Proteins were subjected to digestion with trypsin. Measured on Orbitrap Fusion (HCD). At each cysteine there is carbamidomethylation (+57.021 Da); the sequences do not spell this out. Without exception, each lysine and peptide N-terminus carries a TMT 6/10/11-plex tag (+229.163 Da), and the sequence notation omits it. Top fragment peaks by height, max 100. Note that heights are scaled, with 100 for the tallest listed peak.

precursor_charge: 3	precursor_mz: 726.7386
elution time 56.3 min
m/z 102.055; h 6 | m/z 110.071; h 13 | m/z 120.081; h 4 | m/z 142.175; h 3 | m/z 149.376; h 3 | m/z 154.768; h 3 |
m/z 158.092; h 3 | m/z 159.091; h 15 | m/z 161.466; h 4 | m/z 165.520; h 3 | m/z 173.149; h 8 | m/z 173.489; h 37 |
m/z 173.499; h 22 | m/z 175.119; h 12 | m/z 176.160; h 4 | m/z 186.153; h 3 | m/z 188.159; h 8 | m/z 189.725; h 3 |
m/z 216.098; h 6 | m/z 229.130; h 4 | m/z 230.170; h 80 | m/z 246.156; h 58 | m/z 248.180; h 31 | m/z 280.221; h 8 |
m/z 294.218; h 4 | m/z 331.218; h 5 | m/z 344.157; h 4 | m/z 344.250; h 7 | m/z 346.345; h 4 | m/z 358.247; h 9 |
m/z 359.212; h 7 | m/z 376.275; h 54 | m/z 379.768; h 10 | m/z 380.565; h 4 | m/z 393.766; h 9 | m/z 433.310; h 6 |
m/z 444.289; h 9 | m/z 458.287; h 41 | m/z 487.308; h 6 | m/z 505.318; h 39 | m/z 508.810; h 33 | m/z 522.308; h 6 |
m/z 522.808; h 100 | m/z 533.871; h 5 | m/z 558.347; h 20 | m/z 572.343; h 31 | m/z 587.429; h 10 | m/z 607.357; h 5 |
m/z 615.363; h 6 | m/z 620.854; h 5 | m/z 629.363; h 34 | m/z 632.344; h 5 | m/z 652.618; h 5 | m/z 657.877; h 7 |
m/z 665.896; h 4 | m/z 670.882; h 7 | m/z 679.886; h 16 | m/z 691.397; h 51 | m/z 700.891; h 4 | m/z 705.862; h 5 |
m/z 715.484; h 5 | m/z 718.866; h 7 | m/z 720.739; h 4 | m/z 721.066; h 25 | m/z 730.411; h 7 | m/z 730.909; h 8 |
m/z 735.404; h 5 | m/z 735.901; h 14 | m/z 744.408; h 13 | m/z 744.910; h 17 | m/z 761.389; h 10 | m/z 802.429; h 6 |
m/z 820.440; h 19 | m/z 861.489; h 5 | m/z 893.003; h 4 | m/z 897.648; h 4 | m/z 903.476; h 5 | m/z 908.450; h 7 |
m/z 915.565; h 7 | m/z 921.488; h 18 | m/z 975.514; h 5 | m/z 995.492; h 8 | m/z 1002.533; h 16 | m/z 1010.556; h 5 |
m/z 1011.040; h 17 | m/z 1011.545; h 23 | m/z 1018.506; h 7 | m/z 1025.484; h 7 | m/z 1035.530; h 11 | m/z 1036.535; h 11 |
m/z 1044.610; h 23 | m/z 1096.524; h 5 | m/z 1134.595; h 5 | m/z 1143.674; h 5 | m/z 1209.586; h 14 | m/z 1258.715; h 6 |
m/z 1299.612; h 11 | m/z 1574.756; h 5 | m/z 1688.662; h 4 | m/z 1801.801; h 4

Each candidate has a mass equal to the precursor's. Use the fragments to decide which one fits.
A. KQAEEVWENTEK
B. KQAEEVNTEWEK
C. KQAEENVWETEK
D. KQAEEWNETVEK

B, sequence KQAEEVNTEWEK. Looking at matched b and y ions, we get 15 for A, 21 for B, 15 for C and 12 for D.

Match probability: 99%
What each peak is: 522.808 [b(5)^2], 230.170 [intact tag], 376.275 [y(1)], 691.397 [y(3)], 458.287 [b(4)^2], 505.318 [y(2)], 629.363 [b(7)^2], 572.343 [b(6)^2], 721.066 [precursor-NH3^3], 1044.610 [b(5)], 820.440 [y(4)], 921.488 [y(5)], 744.910 [b(9)^2 iso1], 679.886 [b(8)^2], 159.091 [immonium W], 735.901 [b(9)-NH3^2], 744.408 [b(9)^2], 1036.535 [y(6) iso1], 1035.530 [y(6)], 587.429 [b(1)], 358.247 [b(2)^2], 393.766 [b(3)^2], 1018.506 [y(6)-NH3], 915.565 [b(4)], 670.882 [b(8)-H2O^2], 802.429 [y(4)-H2O], 102.055 [immonium E], 487.308 [y(2)-H2O], 216.098 [internal NT], 620.854 [b(7)-NH3^2], 735.404 [b(9)-H2O^2], 903.476 [y(5)-H2O], 1134.595 [y(7)], 715.484 [b(2)], 1143.674 [b(6)], 1574.756 [y(11)-NH3], 720.739 [precursor-H2O^3], 294.218 [b(1)^2]